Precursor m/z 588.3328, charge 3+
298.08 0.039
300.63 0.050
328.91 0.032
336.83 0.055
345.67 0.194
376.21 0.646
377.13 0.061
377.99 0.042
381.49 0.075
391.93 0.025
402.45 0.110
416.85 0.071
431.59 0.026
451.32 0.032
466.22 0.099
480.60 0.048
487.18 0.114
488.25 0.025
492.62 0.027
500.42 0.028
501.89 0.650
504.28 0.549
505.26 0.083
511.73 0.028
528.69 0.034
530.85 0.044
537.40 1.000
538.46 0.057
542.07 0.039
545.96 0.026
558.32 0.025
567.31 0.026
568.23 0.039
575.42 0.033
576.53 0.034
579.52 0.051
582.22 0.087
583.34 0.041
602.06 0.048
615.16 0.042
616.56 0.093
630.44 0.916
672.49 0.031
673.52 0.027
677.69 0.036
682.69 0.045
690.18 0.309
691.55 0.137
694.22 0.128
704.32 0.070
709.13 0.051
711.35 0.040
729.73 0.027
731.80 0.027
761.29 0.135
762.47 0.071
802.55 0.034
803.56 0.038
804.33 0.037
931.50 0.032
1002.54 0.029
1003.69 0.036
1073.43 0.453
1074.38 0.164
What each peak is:
y1 +K[TMT6plex]	376.21
y2 +Q	504.28
y3 +W	690.18
y3(2+)	345.67
y4 +A	761.29
b4	704.32
b5(2+) +V	402.45
b6 +Q	931.50
b6(2+)	466.22
b7 +A	1002.54
b7(2+)	501.89
b8 +A	1073.43
b8(2+)	537.40
b9(2+) +W	630.44
y2-17	487.18
b10(2+) or y10(2+)	694.22
precursor-18(3+)	582.22
y2-17+i	488.25
y2+i	505.26
y4+i	762.47
b8+i	1074.38
Interpretation: [TMT6plex]-FTPEVQAAWQK[TMT6plex] (very high, 99%)
Modified residues: a TMT 6/10/11-plex tag on the N-terminus and a TMT 6/10/11-plex tag on K11 | Precursor error: -3.0 ppm | Bond coverage: 7 of 10 | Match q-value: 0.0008 | Source protein: Hemoglobin subunit epsilon (HBE1, P02100) | Observed mass: 1761.977 Da

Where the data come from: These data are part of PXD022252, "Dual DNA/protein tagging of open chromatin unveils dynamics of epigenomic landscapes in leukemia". Organism: Homo sapiens. Experimental condition: material: nuclear lysate; extract: streptavidin enrichment of biotin-tagged chromatin proteins. The digestion used trypsin. Mass spectrometer LTQ Orbitrap, fragmentation CID. Low-resolution MS/MS; allow 0.5 m/z on fragment masses.